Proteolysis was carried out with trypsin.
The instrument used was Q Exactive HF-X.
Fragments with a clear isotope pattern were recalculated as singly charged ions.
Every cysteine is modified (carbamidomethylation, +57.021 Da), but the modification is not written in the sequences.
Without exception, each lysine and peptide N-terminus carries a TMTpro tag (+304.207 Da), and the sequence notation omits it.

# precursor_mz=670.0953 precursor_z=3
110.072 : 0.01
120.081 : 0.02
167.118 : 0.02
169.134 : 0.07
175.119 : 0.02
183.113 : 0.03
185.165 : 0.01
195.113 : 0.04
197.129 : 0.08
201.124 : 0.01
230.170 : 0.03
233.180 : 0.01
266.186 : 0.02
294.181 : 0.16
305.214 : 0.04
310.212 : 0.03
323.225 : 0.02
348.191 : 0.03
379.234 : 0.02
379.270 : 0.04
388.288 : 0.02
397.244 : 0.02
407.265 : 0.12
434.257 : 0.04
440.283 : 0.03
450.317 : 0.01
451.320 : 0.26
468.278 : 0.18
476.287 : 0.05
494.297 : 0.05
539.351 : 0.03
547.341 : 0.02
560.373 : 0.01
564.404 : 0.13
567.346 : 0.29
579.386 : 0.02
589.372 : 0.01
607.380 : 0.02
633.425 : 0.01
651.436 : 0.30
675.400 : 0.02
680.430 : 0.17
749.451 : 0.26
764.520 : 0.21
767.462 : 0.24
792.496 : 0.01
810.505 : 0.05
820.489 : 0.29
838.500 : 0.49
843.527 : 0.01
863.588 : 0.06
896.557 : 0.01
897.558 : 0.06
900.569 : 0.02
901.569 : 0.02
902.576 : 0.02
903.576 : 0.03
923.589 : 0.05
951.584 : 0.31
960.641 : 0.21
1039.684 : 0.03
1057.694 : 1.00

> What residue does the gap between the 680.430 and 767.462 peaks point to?
The gap comes to 87.032. The residue that fits is serine (S), residue mass 87.032.

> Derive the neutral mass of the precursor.
2007.264 Da [(m/z − 1.00728) × 3].

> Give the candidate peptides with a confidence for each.
YVISAIPPVLSLK (0.99)

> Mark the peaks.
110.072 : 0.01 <unassigned>
120.081 : 0.02 <unassigned>
167.118 : 0.02 <int(PP-CO)>
169.134 : 0.07 <int(PV-CO)>
175.119 : 0.02 <unassigned>
183.113 : 0.03 <int(IS-H2O)>
185.165 : 0.01 <unassigned>
195.113 : 0.04 <int(PP)>
197.129 : 0.08 <int(PV)>
201.124 : 0.01 <int(IS)>
230.170 : 0.03 <unassigned>
233.180 : 0.01 <unassigned>
266.186 : 0.02 <unassigned>
294.181 : 0.16 <int(PPV)>
305.214 : 0.04 <whole tag>
310.212 : 0.03 <int(PVL)>
323.225 : 0.02 <unassigned>
348.191 : 0.03 <unassigned>
379.234 : 0.02 <int(AIPP)>
379.270 : 0.04 <unassigned>
388.288 : 0.02 <unassigned>
397.244 : 0.02 <int(PVLS)>
407.265 : 0.12 <int(IPPV)>
434.257 : 0.04 <unassigned>
440.283 : 0.03 <a1>
450.317 : 0.01 <unassigned>
451.320 : 0.26 <y1>
468.278 : 0.18 <b1>
476.287 : 0.05 <unassigned>
494.297 : 0.05 <int(PPVLS)>
539.351 : 0.03 <a2>
547.341 : 0.02 <unassigned>
560.373 : 0.01 <unassigned>
564.404 : 0.13 <y2>
567.346 : 0.29 <b2>
579.386 : 0.02 <unassigned>
589.372 : 0.01 <unassigned>
607.380 : 0.02 <int(PPVLSL)>
633.425 : 0.01 <y3-H2O>
651.436 : 0.30 <y3>
675.400 : 0.02 <unassigned>
680.430 : 0.17 <b3>
749.451 : 0.26 <b4-H2O>
764.520 : 0.21 <y4>
767.462 : 0.24 <b4>
792.496 : 0.01 <unassigned>
810.505 : 0.05 <a5>
820.489 : 0.29 <b5-H2O>
838.500 : 0.49 <b5>
843.527 : 0.01 <unassigned>
863.588 : 0.06 <y5>
896.557 : 0.01 <unassigned>
897.558 : 0.06 <unassigned>
900.569 : 0.02 <unassigned>
901.569 : 0.02 <unassigned>
902.576 : 0.02 <unassigned>
903.576 : 0.03 <unassigned>
923.589 : 0.05 <a6>
951.584 : 0.31 <b6>
960.641 : 0.21 <y6>
1039.684 : 0.03 <y7-H2O>
1057.694 : 1.00 <y7>

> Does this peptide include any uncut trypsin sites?
No, none.

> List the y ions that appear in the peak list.
y1, y2, y3, y4, y5, y6 and y7.

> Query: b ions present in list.
b1, b2, b3, b4, b5 and b6.